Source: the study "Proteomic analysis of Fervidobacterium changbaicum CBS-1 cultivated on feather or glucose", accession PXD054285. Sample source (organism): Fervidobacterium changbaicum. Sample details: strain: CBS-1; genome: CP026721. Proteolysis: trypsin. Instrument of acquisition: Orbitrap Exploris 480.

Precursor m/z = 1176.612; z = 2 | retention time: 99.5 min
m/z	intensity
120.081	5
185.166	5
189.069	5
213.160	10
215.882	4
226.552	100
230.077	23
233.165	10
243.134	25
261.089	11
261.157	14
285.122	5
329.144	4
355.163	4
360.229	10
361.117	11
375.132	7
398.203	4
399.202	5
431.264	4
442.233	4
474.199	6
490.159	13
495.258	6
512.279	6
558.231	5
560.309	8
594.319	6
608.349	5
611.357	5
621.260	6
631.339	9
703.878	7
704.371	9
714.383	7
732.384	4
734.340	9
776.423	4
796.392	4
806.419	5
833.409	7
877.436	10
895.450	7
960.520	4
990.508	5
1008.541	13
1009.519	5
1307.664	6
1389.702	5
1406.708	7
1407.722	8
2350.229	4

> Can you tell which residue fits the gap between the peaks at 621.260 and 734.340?
The residue matching the gap of 113.080 is leucine or isoleucine (L/I), residue mass 113.084.

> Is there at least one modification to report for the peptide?
No reportable modification.

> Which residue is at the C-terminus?
L/I = leucine or isoleucine.

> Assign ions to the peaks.
y6	621.260
y7	734.340
y8	833.409
b2	261.157
b3	360.229
b4	431.264
b5	560.309
b6	631.339
b7	732.384
b8	895.450
b9	1008.541
b12	1307.664
y2-18	243.134
b7-18	714.383
b8-18	877.436
b13-17	1389.702
a2	233.165
int. DGG	230.077
int. DGGM	361.117
int. GGME	375.132
int. NGQV	399.202
immonium F	120.081

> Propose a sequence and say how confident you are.
FLVAEATYINGQVIVIDGGMEL
Posterior probability: 99%